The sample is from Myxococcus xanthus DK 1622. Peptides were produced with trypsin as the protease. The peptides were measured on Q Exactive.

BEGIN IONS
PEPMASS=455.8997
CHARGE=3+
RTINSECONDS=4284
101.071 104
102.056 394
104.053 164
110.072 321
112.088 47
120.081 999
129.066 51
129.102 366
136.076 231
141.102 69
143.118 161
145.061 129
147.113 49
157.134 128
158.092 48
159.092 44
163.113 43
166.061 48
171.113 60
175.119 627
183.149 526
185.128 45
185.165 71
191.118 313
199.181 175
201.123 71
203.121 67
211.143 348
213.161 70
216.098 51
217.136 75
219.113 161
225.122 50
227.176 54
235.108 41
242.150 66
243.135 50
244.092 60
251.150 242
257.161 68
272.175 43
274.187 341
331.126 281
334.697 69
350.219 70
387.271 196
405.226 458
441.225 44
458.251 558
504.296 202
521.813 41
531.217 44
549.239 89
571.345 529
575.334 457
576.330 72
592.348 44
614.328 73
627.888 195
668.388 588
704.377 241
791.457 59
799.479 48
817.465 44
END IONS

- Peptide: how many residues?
  13 residues.

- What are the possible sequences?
  AFSGADIEAVMVR (99%)

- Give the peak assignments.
  y1: 175.119
y2: 274.187
y3: 405.226
y4: 504.296
y5: 575.334
y6: 704.377
y7: 817.465
b2: 219.113
y1-NH3: 158.092
y2-NH3: 257.161
b6-H2O: 531.217
a2: 191.118
internal SGA: 216.098
internal GAD: 244.092
internal SGAD: 331.126
immonium E: 102.056
immonium M: 104.053
immonium R-NH3: 112.088
immonium F: 120.081

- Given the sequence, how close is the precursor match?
  We calculate m/z 455.8992, so the error is +1.0 ppm.